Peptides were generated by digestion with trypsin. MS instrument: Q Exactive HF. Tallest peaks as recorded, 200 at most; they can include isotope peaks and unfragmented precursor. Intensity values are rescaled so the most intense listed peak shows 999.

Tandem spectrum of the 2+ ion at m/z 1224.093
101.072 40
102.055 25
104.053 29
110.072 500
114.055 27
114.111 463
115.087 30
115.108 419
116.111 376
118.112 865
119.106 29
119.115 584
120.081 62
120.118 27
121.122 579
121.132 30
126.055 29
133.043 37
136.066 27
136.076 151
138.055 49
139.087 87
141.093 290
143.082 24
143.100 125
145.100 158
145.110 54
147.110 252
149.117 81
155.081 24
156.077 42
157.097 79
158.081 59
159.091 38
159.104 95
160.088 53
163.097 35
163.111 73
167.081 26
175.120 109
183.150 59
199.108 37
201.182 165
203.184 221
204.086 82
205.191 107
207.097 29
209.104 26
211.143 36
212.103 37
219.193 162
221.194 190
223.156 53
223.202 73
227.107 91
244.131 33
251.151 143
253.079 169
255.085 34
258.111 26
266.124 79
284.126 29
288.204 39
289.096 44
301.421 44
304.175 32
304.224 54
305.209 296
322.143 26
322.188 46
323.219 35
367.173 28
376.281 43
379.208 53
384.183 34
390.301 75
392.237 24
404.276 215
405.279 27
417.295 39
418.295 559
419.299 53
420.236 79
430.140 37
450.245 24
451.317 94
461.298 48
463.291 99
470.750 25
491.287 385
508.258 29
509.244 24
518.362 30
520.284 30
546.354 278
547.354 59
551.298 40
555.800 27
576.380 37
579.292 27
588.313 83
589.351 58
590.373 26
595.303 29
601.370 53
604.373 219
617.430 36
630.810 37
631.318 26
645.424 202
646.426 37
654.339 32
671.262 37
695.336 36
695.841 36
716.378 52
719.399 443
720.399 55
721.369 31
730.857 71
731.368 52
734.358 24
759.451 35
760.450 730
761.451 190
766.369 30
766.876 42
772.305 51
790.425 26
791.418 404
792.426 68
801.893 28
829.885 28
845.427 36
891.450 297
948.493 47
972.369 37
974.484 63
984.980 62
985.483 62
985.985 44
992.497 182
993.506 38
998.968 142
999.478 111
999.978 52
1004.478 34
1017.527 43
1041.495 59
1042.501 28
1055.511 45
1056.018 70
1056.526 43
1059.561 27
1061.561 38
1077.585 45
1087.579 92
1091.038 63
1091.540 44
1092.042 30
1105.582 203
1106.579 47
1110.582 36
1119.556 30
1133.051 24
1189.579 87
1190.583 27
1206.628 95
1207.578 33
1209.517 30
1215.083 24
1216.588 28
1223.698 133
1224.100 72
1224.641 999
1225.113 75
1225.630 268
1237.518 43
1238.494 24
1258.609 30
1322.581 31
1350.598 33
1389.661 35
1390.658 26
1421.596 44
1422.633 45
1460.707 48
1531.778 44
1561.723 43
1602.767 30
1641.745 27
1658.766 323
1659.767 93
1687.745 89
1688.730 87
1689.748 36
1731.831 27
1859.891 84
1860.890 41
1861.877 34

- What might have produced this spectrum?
  (+304.21)-IQVDPC(+57.02)GDAEAAAEGAHLATF
How sure: secure, 99%

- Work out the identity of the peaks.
  - 588.313: y5+
- 716.378: y7+
- 845.427: y8+
- 1258.609: y13+
- 1687.745: y17+
- 418.295: b1+
- 546.354: b2+
- 645.424: b3+
- 760.450: b4+
- 1017.527: b6+
- 1189.579: b8+
- 1389.661: b10+
- 1460.707: b11+
- 1602.767: b13+
- 1731.831: b14+
- 1859.891: b16+
- 998.968: b17++
- 1055.511: b18++
- 1091.038: b19++
- 1133.051: b20-NH3++
- 390.301: a1+
- 518.362: a2+
- 617.430: a3+
- 1215.083: precursor-H2O++
- 1224.100: precursor++
- 258.111: AEG internal
- 266.124: GAH internal
- 322.188: AHL internal
- 379.208: GAHL internal
- 430.140: DPC(+57.02)G internal
- 101.072: Imm-Q
- 102.055: Imm-E
- 110.072: Imm-H
- 133.043: Imm-C(cam)
- 114.111: tag reporter
- 115.108: tag reporter
- 116.111: tag reporter
- 118.112: tag reporter
- 119.106: tag reporter
- 119.115: tag reporter
- 120.118: tag reporter
- 121.122: tag reporter
- 419.299: b1+ iso1
- 547.354: b2+ iso1
- 646.426: b3+ iso1
- 761.451: b4+ iso1
- 999.478: b17++ iso1
- 999.978: b17++ iso2
- 1056.018: b18++ iso1
- 1056.526: b18++ iso2
- 1091.540: b19++ iso1
- 1092.042: b19++ iso2
- 1190.583: b8+ iso1
- 1390.658: b10+ iso1
- 1860.890: b16+ iso1

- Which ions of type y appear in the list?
  y5, y7, y8, y13 and y17.

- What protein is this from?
  Cytosol aminopeptidase (C7M84_006856, A0A423TDZ4), residues 1766 to 1786; number of other genes with the same peptide: 1.